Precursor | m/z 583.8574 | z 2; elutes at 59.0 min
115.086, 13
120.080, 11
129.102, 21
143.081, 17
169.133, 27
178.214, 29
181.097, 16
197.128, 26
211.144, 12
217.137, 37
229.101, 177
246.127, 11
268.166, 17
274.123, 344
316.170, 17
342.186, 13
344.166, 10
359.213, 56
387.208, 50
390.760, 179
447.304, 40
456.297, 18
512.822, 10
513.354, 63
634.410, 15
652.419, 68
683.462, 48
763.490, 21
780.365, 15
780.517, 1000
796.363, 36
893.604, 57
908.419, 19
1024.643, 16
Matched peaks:
513.354 → y4+
683.462 → y6+
780.517 → y7+
390.760 → y7++
893.604 → y8+
447.304 → y8++
1024.643 → y9+
512.822 → y9++
143.081 → b2+
274.123 → b3+
387.208 → b4+
129.102 → y1-H2O+
763.490 → y7-NH3+
115.086 → a2+
246.127 → a3+
359.213 → a4+
169.133 → internal-PV-CO
197.128 → internal-PV
211.144 → internal-LP
268.166 → internal-PVA
316.170 → internal-AML
342.186 → internal-MLP
634.410 → internal-PVAPLR
Potential peptides:
1. AAMLPVAPLRK (prob. 0.99)
Modifications: none
Molecular formula: C53H95N15O12S
Monoisotopic mass: 1165.7005 Da
Precursor mass error: -0.2 ppm
Share of listed intensity explained: 83%
Backbone bonds with an ion: 5 of 10
Source protein: Complement C1s subcomponent (C1S, H9FZ52)
Neutral mass: 1165.700 Da
Residues the ladder does not order: V6-A7, P8-K11

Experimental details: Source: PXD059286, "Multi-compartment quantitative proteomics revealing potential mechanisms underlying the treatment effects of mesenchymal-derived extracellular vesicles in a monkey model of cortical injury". Organism(s): Macaca mulatta. Experimental condition: material: depleted plasma; health: cortical injury of primary motor cortex; time: 14 days after injury (before second infusion). Protease: trypsin. Instrument: Orbitrap Fusion Lumos (fragmentation by HCD).